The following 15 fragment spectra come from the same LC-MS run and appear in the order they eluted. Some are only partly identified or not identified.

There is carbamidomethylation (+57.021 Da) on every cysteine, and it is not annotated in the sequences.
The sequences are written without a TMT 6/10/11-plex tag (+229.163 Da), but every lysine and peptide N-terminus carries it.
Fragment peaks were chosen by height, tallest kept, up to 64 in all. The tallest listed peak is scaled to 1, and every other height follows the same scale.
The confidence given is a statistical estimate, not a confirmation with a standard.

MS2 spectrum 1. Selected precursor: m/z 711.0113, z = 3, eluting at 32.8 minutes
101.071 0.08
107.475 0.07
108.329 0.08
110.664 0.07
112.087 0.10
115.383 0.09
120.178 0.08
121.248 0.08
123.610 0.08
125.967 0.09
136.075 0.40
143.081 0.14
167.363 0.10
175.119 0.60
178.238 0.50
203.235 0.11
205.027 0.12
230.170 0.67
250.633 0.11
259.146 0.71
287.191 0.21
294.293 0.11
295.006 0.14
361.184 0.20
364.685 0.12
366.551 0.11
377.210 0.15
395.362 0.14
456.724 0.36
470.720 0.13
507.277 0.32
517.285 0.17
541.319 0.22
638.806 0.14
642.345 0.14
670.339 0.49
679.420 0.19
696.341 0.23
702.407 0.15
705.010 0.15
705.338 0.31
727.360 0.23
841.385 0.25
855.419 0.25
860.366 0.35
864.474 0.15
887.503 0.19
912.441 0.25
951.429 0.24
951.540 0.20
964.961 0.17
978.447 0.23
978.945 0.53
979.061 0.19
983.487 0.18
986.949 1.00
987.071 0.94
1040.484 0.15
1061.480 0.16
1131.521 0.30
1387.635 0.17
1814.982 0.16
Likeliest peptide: GYGYGQGAGTLNMDRGER
Confidence: high
Runners-up: none in contention
Modified residues: only the fixed ones; Elemental formula: C86[13C]4H140N27[15N]O30S; Share of listed intensity explained: 45%; Bonds covered: 10 of 17; Protein: Cysteine and glycine-rich protein 2 (CSRP2, A0ABI7WVF4); Protein positions: 82-99; Residues the ladder does not order: A8-D14, G16-E17
Identified fragments: imm Q = 101.071 | imm R-NH3 = 112.087 | imm Y = 136.075 | y1+ = 175.119 | intact tag = 230.170 | y4-NH3++ = 250.633 | y4++ = 259.146 | b1+ = 287.191 | y3+ = 361.184 | b3+ = 507.277 | y4+ = 517.285 | y12++ = 638.806 | a4+ = 642.345 | b4+ = 670.339 | p-H2O+++ = 705.010 | p-NH3+++ = 705.338 | b5+ = 727.360 | y16++ = 841.385 | b6+ = 855.419 | y7-NH3+ = 860.366 | b7+ = 912.441 | y10-NH3+ = 1131.521 | y13-NH3+ = 1387.635

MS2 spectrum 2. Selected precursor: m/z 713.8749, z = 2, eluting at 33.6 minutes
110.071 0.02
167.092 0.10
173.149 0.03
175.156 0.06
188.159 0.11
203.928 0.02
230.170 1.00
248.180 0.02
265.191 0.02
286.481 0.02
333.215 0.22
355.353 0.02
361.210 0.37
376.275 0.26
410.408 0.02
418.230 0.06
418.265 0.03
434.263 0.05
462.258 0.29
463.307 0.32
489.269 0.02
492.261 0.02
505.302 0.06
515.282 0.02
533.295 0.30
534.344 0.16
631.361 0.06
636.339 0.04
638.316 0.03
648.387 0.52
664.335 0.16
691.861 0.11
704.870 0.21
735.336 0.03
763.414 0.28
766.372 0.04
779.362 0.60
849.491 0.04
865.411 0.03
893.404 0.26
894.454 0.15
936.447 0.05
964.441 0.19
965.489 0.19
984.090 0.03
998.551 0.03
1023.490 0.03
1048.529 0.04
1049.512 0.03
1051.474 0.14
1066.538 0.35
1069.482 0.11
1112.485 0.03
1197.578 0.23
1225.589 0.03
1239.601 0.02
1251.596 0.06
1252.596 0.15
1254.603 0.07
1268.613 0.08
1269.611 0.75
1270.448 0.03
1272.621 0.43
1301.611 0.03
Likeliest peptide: MTAMDNASK
Confidence: high
Runners-up: none in contention
Modified residues: only the fixed ones; Elemental formula: C53[13C]8H105N13[15N]2O19S2; Share of listed intensity explained: 68%; Bonds covered: 8 of 8; Protein: ATP synthase subunit gamma (ATP5F1C, A0ABI7YGW2); Protein positions: 254-262; Residues the ladder does not order: none
Identified fragments: intact tag = 230.170 | a1+ = 333.215 | b1+ = 361.210 | y1+ = 376.275 | a2+ = 434.263 | b2+ = 462.258 | y2+ = 463.307 | a3+ = 505.302 | b3-H2O+ = 515.282 | b3+ = 533.295 | y3+ = 534.344 | y4-NH3+ = 631.361 | a4+ = 636.339 | y4+ = 648.387 | b4+ = 664.335 | p-H2O++ = 704.870 | y5+ = 763.414 | b5+ = 779.362 | a6+ = 865.411 | b6+ = 893.404 | y6+ = 894.454 | a7+ = 936.447 | b7+ = 964.441 | y7+ = 965.489 | y8-H2O+ = 1048.529 | y8-NH3+ = 1049.512 | b8+ = 1051.474 | y8+ = 1066.538

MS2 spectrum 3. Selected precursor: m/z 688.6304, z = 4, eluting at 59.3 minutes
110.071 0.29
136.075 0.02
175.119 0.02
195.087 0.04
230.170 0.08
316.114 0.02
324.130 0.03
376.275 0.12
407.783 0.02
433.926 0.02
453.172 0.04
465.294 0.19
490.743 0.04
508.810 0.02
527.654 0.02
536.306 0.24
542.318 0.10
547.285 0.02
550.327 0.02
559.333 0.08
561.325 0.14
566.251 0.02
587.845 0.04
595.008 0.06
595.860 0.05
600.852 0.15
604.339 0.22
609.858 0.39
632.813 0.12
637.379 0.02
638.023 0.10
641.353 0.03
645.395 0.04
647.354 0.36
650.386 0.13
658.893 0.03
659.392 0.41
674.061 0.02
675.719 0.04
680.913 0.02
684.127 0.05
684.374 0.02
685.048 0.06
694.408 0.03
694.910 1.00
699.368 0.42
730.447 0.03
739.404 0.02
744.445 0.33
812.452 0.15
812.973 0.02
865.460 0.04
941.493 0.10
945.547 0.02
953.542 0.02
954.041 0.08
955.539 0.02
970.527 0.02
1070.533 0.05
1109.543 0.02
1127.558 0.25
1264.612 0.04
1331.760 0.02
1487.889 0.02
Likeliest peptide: KNLDSTTVAVHGEEIYCK
Confidence: high
Runners-up: none in contention
Modified residues: only the fixed ones; Elemental formula: C112[13C]12H202N27[15N]3O37S; Share of listed intensity explained: 87%; Bonds covered: 15 of 17; Protein: Cysteine and glycine-rich protein 1 (CSRP1, A0ABI7W8H2); Protein positions: 96-113; Residues the ladder does not order: K1-L3
Identified fragments: imm H = 110.071 | imm Y = 136.075 | internal-HG = 195.087 | intact tag = 230.170 | internal-GEE = 316.114 | internal-HGE = 324.130 | y1+ = 376.275 | b3++ = 407.783 | internal-HGEE = 453.172 | b4++ = 465.294 | b5++ = 508.810 | y2+ = 536.306 | b11+++ = 542.318 | b6-H2O++ = 550.327 | b6++ = 559.333 | b12+++ = 561.325 | b7-H2O++ = 600.852 | b13+++ = 604.339 | b7++ = 609.858 | y8++ = 632.813 | b14+++ = 647.354 | b8-H2O++ = 650.386 | b8++ = 659.392 | p-H2O++++ = 684.127 | p-NH3++++ = 684.374 | b15+++ = 685.048 | b9++ = 694.910 | y3+ = 699.368 | b16+++ = 739.404 | b10++ = 744.445 | y4+ = 812.452 | b11++ = 812.973 | y5+ = 941.493 | b14++ = 970.527 | y6+ = 1070.533 | y7-H2O+ = 1109.543 | y7+ = 1127.558 | y8+ = 1264.612 | b10+ = 1487.889

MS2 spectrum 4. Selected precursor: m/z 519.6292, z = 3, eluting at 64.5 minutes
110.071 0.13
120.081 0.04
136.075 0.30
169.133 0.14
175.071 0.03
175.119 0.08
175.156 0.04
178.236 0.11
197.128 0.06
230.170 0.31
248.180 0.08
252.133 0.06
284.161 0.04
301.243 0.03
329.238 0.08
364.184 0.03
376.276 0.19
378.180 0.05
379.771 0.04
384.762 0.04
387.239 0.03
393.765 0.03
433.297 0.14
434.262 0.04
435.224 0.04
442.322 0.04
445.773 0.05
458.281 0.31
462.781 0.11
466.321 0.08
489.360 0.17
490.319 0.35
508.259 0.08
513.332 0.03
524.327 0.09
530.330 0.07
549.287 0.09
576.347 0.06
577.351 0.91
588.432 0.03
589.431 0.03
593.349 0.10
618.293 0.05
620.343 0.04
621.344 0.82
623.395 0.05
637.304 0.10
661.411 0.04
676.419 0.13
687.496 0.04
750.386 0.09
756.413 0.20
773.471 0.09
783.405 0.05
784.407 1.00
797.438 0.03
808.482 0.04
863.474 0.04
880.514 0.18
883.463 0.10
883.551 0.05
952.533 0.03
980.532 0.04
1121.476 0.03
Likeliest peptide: VEYYPVSGGK
Confidence: high
Runners-up: none in contention
Modified residues: only the fixed ones; Elemental formula: C67[13C]8H115N13[15N]2O20; Share of listed intensity explained: 66%; Bonds covered: 9 of 9; Protein: Collagen type XII alpha 1 chain (COL12A1, A0ABI7XGY5); Protein positions: 1417-1426; Residues the ladder does not order: none
Identified fragments: imm Y = 136.075 | internal-PV-CO = 169.133 | internal-PV = 197.128 | intact tag = 230.170 | internal-PVS = 284.161 | a1+ = 301.243 | b1+ = 329.238 | y1+ = 376.276 | y6++ = 387.239 | y2+ = 433.297 | b2+ = 458.281 | y3+ = 490.319 | y4+ = 577.351 | a3+ = 593.349 | b3+ = 621.344 | y5+ = 676.419 | a4+ = 756.413 | y6+ = 773.471 | b4+ = 784.407 | a6+ = 952.533 | b6+ = 980.532

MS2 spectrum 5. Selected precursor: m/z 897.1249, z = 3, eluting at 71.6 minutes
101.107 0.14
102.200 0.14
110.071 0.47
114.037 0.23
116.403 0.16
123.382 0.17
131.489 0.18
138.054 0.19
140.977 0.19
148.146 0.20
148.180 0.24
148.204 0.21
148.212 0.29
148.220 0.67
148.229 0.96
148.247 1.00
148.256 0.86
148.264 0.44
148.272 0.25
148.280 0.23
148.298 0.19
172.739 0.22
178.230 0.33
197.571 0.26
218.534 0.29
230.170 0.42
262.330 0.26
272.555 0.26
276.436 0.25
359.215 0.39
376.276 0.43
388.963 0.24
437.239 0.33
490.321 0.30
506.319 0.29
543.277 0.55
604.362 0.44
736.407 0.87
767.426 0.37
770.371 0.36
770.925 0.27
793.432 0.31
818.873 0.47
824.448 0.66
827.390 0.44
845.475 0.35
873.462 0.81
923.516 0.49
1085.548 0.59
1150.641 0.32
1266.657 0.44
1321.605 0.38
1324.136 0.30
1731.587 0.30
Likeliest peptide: YLTEHPDPNNENIVGYNNK
Confidence: high
Runners-up: none in contention
Modified residues: only the fixed ones; Elemental formula: C113[13C]8H183N29[15N]2O38; Share of listed intensity explained: 44%; Bonds covered: 12 of 18; Protein: MPN domain-containing protein (PRPF8, A0ABI8AJX8); Protein positions: 1148-1166; Residues the ladder does not order: Y1-L2, T3-E4, P6-D7, P8-E11
Identified fragments: imm H = 110.071 | intact tag = 230.170 | y1+ = 376.276 | b5++ = 437.239 | y2+ = 490.321 | b2+ = 506.319 | b7++ = 543.277 | y3+ = 604.362 | b4+ = 736.407 | y4+ = 767.426 | b11++ = 770.371 | b12-NH3++ = 818.873 | y5+ = 824.448 | b12++ = 827.390 | a5+ = 845.475 | b5+ = 873.462 | y6+ = 923.516 | b7+ = 1085.548 | y8+ = 1150.641

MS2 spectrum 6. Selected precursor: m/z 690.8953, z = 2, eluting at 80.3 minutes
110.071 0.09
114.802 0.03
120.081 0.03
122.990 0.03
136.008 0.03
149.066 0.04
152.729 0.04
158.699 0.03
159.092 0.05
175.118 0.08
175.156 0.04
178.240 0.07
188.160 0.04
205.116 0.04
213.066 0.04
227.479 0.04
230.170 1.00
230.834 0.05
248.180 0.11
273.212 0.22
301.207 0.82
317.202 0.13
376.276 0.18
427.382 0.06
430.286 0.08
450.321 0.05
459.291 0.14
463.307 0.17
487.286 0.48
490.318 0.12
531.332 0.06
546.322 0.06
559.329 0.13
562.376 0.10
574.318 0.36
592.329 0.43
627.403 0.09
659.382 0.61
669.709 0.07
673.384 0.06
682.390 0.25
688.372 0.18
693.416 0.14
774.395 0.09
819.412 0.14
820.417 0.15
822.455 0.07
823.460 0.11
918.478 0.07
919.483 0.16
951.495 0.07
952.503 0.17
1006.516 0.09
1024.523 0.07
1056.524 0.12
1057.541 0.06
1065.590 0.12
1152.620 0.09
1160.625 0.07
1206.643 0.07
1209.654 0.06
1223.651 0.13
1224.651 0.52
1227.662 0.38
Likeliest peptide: SLEEMVSK
Confidence: high
Runners-up: none in contention
Modified residues: only the fixed ones; Elemental formula: C54[13C]8H107N11[15N]2O19S; Share of listed intensity explained: 28%; Bonds covered: 7 of 7; Protein: 6-phosphogluconate dehydrogenase, decarboxylating (PGD, A0ABI8A0Y7); Protein positions: 57-64; Residues the ladder does not order: none
Identified fragments: intact tag = 230.170 | b1+ = 317.202 | y1+ = 376.276 | b2+ = 430.286 | y2+ = 463.307 | a3+ = 531.332 | b3+ = 559.329 | y3+ = 562.376 | b4+ = 688.372 | y4+ = 693.416 | b5+ = 819.412 | b5+ 13C = 820.417 | y5+ = 822.455 | b6+ = 918.478 | y6+ = 951.495

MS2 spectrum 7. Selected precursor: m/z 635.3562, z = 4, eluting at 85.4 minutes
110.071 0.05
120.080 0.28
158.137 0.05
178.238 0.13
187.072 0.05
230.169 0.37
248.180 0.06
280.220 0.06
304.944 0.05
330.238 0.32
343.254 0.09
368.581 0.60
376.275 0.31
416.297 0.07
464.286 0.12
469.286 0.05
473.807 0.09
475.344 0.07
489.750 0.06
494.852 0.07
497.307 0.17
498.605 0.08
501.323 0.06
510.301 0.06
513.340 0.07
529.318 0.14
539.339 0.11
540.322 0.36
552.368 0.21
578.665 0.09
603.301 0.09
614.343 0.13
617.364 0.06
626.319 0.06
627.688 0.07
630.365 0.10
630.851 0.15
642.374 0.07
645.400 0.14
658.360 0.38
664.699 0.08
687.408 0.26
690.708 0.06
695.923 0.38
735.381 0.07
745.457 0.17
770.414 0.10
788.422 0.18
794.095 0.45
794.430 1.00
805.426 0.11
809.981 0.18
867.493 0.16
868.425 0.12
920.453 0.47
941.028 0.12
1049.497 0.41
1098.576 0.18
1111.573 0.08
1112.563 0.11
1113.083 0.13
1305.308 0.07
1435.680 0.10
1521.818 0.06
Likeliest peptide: LGEEFDEVTADDRKVK
Confidence: high
Runners-up: none in contention
Modified residues: only the fixed ones; Elemental formula: C103[13C]12H187N24[15N]3O36; Share of listed intensity explained: 63%; Bonds covered: 12 of 15; Protein: Cytosolic fatty-acid binding proteins domain-containing protein (FABP4, A0ABI7W7X0); Protein positions: 67-82; Residues the ladder does not order: G2-E3, A10-D11, R13-K14
Identified fragments: imm F = 120.080 | internal-GE = 187.072 | intact tag = 230.169 | y4+++ = 330.238 | b1+ = 343.254 | y5+++ = 368.581 | y1+ = 376.275 | y8+++ = 464.286 | y2+ = 475.344 | y4++ = 494.852 | y9+++ = 497.307 | a3+ = 501.323 | b3+ = 529.318 | y10+++ = 540.322 | y5++ = 552.368 | y11+++ = 578.665 | y12+++ = 627.688 | a4+ = 630.365 | p-H2O++++ = 630.851 | y7++ = 645.400 | b4+ = 658.360 | y8-NH3++ = 687.408 | y8++ = 695.923 | y9++ = 745.457 | b5+ = 805.426 | y10++ = 809.981 | y11++ = 867.493 | b6+ = 920.453 | y12++ = 941.028 | b7+ = 1049.497 | y15++ = 1098.576 | b11+ = 1435.680

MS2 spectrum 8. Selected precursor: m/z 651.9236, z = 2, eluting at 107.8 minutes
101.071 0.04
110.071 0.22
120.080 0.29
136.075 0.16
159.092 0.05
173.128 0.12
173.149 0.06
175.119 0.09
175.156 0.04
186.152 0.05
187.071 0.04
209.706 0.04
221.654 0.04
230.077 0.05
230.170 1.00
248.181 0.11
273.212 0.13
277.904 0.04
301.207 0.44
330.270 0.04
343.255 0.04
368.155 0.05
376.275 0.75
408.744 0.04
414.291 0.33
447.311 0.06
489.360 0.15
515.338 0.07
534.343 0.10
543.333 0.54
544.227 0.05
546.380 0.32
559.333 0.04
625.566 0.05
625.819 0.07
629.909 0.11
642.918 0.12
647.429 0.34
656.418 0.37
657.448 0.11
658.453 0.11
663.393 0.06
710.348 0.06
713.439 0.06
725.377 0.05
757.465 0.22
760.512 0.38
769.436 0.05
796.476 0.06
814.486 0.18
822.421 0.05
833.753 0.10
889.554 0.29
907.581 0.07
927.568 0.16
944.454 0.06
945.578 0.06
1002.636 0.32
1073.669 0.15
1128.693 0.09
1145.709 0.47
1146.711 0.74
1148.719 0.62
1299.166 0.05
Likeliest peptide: ALELTGLK
Confidence: high
Runners-up: none in contention
Modified residues: only the fixed ones; Elemental formula: C54[13C]8H109N11[15N]2O16; Share of listed intensity explained: 55%; Bonds covered: 7 of 7; Protein: Nucleolin (NCL, A0ABI7ZIZ4); Protein positions: 407-414; Residues the ladder does not order: none
Identified fragments: intact tag = 230.170 | a1+ = 273.212 | b1+ = 301.207 | y1+ = 376.275 | b2+ = 414.291 | y2+ = 489.360 | a3+ = 515.338 | b3+ = 543.333 | y3+ = 546.380 | p-H2O++ = 642.918 | y4+ = 647.429 | b4+ = 656.418 | b5+ = 757.465 | y5+ = 760.512 | b6-H2O+ = 796.476 | b6+ = 814.486 | y6+ = 889.554 | b7+ = 927.568 | y7+ = 1002.636

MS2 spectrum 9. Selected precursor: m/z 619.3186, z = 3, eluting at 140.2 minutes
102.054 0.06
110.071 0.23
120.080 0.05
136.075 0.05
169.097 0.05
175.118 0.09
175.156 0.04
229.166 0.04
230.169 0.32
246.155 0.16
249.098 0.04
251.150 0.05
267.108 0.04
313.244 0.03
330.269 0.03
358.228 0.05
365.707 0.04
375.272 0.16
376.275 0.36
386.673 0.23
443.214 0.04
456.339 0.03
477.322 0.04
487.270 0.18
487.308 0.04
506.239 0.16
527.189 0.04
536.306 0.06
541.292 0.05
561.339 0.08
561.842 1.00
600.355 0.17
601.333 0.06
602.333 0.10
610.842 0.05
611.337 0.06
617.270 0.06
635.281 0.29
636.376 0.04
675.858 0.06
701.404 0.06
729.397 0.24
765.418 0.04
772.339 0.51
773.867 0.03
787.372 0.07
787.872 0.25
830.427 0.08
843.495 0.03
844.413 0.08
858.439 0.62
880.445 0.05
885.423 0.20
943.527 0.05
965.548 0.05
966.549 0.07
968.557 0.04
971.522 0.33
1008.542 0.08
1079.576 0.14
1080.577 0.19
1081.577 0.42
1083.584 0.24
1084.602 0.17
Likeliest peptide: QELEEILHEMEAR
Confidence: high
Runners-up: none in contention
Modified residues: only the fixed ones; Elemental formula: C76[13C]4H131N20[15N]O27S; Share of listed intensity explained: 52%; Bonds covered: 11 of 12; Protein: Myosin heavy chain 11 (MYH11, A0ABI7XLU1); Protein positions: 925-937; Residues the ladder does not order: M10-E11
Identified fragments: imm E = 102.054 | imm H = 110.071 | y1+ = 175.118 | intact tag = 230.169 | y2+ = 246.155 | internal-HE-H2O = 249.098 | internal-LH = 251.150 | internal-HE = 267.108 | b1+ = 358.228 | y6++ = 386.673 | y7++ = 443.214 | b2+ = 487.270 | y4+ = 506.239 | internal-HEME = 527.189 | b3+ = 600.355 | b8-H2O++ = 602.333 | b8++ = 611.337 | y5-H2O+ = 617.270 | y5+ = 635.281 | b9++ = 675.858 | a4+ = 701.404 | b4+ = 729.397 | y6+ = 772.339 | b5+ = 858.439 | y7+ = 885.423 | a6+ = 943.527 | b6+ = 971.522 | b7+ = 1084.602

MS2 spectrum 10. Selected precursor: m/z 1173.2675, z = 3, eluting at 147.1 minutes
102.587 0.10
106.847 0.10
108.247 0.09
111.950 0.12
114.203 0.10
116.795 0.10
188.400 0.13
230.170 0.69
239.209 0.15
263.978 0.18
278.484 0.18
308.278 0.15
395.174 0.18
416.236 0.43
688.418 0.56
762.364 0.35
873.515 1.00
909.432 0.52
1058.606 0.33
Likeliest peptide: ADMNTFPNFNFEDPKFEVIDKPQS
Confidence: low
Runners-up: none in contention
Identified fragments: intact tag = 230.170 | b2+ = 416.236 | y4+ = 688.418 | b5+ = 762.364 | y11++ = 873.515 | b6+ = 909.432

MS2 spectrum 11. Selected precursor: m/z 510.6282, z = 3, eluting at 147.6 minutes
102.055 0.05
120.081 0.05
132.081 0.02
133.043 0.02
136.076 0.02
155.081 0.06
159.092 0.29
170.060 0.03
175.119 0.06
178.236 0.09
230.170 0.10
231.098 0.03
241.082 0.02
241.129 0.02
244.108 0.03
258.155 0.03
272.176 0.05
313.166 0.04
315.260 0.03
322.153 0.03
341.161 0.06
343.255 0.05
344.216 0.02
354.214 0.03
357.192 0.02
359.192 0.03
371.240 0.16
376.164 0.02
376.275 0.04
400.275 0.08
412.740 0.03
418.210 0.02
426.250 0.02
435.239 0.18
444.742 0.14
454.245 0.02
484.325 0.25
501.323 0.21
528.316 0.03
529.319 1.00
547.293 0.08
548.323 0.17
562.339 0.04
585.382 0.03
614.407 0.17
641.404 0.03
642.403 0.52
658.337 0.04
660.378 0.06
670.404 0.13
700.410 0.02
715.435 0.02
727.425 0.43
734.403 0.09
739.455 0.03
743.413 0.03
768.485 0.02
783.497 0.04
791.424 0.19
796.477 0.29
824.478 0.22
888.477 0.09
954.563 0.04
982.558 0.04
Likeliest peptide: LGELPGWILM[Oxidation]R
Confidence: high
Runners-up: none in contention
Modified residues: oxidation on M10; Elemental formula: C68[13C]4H117N16[15N]O17S; Share of listed intensity explained: 85%; Bonds covered: 10 of 10; Protein: ATP synthase F(0) complex subunit f, mitochondrial (ATP5MF, A0ABI7WET9); Protein positions: 65-75; Residues the ladder does not order: none
Identified fragments: imm E = 102.055 | internal-PG = 155.081 | imm W = 159.092 | y1+ = 175.119 | intact tag = 230.170 | internal-GW = 244.108 | y2-CH4SO+ = 258.155 | a1+ = 315.260 | y2+ = 322.153 | internal-PGW = 341.161 | b1+ = 343.255 | internal-GWI = 357.192 | y5-NH3++ = 359.192 | y3-CH4SO+ = 371.240 | b2+ = 400.275 | y7-CH4SO++ = 412.740 | y3-NH3+ = 418.210 | y3+ = 435.239 | y7++ = 444.742 | internal-LPGW = 454.245 | y4-CH4SO+ = 484.325 | a3+ = 501.323 | b3+ = 529.319 | y4+ = 548.323 | a4+ = 614.407 | b4+ = 642.403 | y5-CH4SO+ = 670.404 | y6-CH4SO+ = 727.425 | y5+ = 734.403 | b5+ = 739.455 | a6+ = 768.485 | y6+ = 791.424 | b6+ = 796.477 | y7-CH4SO+ = 824.478 | y7+ = 888.477 | a7+ = 954.563 | b7+ = 982.558

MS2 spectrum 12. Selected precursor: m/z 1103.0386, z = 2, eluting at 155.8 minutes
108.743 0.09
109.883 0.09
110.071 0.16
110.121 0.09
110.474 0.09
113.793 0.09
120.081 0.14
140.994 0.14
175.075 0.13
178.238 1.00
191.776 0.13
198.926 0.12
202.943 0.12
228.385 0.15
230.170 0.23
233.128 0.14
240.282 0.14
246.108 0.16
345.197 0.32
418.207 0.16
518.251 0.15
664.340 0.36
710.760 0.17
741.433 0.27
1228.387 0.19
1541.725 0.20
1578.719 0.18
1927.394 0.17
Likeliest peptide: DSPVLFDFFEDTQPYR
Confidence: low
Runners-up: none in contention
Identified fragments: imm F = 120.081 | intact tag = 230.170 | b1+ = 345.197 | y3-NH3+ = 418.207 | y5+ = 664.340 | b5+ = 741.433 | b11+ = 1541.725

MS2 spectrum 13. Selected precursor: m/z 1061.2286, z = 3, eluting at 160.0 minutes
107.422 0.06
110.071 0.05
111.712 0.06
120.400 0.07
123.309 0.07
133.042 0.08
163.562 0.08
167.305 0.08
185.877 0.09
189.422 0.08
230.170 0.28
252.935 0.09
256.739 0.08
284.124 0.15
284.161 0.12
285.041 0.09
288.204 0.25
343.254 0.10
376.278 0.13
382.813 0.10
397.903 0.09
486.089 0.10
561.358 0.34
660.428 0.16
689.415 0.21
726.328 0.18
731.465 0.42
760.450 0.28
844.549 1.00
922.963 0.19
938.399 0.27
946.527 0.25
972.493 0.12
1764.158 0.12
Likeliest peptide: LFLGALPGEASSASFCLDGLWAQGQK
Confidence: fairly high
Runners-up: none in contention
Modified residues: only the fixed ones; Elemental formula: C139[13C]8H227N33[15N]2O41S; Share of listed intensity explained: 58%; Bonds covered: 9 of 25; Protein: Sex hormone-binding globulin (SHBG, A0ABI8A7Z9); Protein positions: 339-364; Residues the ladder does not order: F2-G4, P7-L20, G24-Q25
Identified fragments: imm C(cam) = 133.042 | intact tag = 230.170 | internal-PGE = 284.124 | b1+ = 343.254 | y1+ = 376.278 | y3+ = 561.358 | b4+ = 660.428 | y4+ = 689.415 | b5+ = 731.465 | y5+ = 760.450 | b6+ = 844.549 | y6+ = 946.527

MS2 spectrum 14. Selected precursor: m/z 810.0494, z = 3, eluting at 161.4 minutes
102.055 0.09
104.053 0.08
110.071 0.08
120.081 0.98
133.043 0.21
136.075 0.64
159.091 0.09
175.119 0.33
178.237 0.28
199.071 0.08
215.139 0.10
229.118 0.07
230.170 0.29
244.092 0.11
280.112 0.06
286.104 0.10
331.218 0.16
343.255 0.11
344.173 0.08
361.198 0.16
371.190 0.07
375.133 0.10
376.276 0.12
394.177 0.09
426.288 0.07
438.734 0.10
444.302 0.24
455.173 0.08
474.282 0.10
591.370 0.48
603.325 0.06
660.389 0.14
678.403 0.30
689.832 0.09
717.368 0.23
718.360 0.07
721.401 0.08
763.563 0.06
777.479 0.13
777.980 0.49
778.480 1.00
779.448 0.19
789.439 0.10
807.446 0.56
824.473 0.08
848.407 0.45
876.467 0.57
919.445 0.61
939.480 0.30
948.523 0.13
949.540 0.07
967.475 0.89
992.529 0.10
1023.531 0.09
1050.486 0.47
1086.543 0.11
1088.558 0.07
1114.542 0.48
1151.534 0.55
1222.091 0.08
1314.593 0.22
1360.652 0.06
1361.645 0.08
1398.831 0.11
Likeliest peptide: TIFSECFYTMAMNELWR
Confidence: high
Runners-up: none in contention
Modified residues: only the fixed ones; Elemental formula: C107[13C]4H163N24[15N]O30S3; Share of listed intensity explained: 69%; Bonds covered: 16 of 16; Protein: N-acylglucosamine 2-epimerase (RENBP, A0ABI7VT83); Protein positions: 152-168; Residues the ladder does not order: none
Identified fragments: imm E = 102.055 | imm M = 104.053 | imm F = 120.081 | imm C(cam) = 133.043 | imm Y = 136.075 | imm W = 159.091 | y1+ = 175.119 | intact tag = 230.170 | internal-NE = 244.092 | b1+ = 331.218 | y2-NH3+ = 344.173 | y2+ = 361.198 | internal-MNE = 375.133 | b2-H2O+ = 426.288 | b2+ = 444.302 | y3+ = 474.282 | b3+ = 591.370 | y4+ = 603.325 | b4-H2O+ = 660.389 | b4+ = 678.403 | y5+ = 717.368 | a5+ = 779.448 | b5-H2O+ = 789.439 | b5+ = 807.446 | y6+ = 848.407 | y7+ = 919.445 | a6+ = 939.480 | b6+ = 967.475 | y8+ = 1050.486 | a7+ = 1086.543 | b7+ = 1114.542 | y9+ = 1151.534 | y10+ = 1314.593 | b9-H2O+ = 1360.652 | b9-H2O+ 13C = 1361.645

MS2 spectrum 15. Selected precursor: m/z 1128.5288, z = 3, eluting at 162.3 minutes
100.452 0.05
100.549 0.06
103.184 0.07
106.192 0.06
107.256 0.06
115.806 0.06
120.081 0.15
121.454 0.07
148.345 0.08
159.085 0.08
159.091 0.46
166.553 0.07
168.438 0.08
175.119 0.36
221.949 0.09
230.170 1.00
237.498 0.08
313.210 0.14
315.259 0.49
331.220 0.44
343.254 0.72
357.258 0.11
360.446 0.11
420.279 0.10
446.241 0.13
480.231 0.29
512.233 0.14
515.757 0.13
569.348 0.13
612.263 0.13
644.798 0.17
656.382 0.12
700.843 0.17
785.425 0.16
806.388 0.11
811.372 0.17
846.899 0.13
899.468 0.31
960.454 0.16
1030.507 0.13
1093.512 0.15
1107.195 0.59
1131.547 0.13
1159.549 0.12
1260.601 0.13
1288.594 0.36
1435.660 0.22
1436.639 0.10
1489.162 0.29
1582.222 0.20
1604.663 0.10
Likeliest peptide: LPESENMEEFWANLIGGVDM[Oxidation]VTDDDRR
Confidence: high
Runners-up: none in contention
Modified residues: oxidation on M20; Elemental formula: C141[13C]4H224N37[15N]O51S2; Share of listed intensity explained: 65%; Bonds covered: 12 of 26; Protein: Fatty acid synthase (FASN, A0ABI7YDG3); Protein positions: 166-192; Residues the ladder does not order: P2-E3, W11-D19, M20-D25
Identified fragments: imm F = 120.081 | imm W = 159.091 | y1+ = 175.119 | intact tag = 230.170 | y2-H2O+ = 313.210 | a1+ = 315.259 | y2+ = 331.220 | b1+ = 343.254 | y8-CH4SO++ = 480.231 | y8++ = 512.233 | b3+ = 569.348 | b4+ = 656.382 | b5+ = 785.425 | b6+ = 899.468 | b7+ = 1030.507 | p-CH4SO+++ = 1107.195 | b8+ = 1159.549 | a9+ = 1260.601 | b9+ = 1288.594 | b10+ = 1435.660

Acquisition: The sample was sourced from Felis catus. Conditions of this sample: material: kidney medulla. Proteins were cut into peptides with trypsin. Instrument of acquisition: Orbitrap Fusion Lumos.